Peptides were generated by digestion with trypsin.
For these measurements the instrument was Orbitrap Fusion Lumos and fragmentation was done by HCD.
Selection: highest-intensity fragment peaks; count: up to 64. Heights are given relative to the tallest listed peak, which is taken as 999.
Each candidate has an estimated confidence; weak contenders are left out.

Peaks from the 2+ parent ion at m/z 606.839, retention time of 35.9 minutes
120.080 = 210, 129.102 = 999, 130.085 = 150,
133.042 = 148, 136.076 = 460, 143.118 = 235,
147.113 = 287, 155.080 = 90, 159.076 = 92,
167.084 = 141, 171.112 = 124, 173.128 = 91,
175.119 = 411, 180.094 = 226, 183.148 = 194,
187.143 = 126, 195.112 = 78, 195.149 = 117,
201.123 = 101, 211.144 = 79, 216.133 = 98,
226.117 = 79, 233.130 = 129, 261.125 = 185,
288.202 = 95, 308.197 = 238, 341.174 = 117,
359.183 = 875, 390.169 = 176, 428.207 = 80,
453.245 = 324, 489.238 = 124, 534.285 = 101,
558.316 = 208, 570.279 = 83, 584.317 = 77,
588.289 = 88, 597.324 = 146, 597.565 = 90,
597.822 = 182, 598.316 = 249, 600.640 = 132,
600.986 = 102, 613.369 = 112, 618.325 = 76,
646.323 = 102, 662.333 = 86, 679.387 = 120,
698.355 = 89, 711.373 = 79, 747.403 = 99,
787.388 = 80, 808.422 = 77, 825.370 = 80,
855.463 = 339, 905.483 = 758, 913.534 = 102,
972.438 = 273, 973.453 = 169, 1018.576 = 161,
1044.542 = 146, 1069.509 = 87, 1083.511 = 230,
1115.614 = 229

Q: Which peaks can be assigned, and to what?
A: 175.119: y1 | 679.387: y6 | 808.422: y7 | 905.483: y8 | 453.245: y8++ | 1018.576: y9 | 1115.614: y10 | 558.316: y10++ | 195.112: b2 | 308.197: b3 | 534.285: b5 | 598.316: precursor-NH3++ | 390.169: internal PEY | 136.076: Imm-Y

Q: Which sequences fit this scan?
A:
1. PPLPEYGGKVR - 99%

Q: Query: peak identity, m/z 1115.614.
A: The peak at m/z 1115.614 is the ion y10, which here means the last 10 residues (PLPEYGGKVR), charge 1+.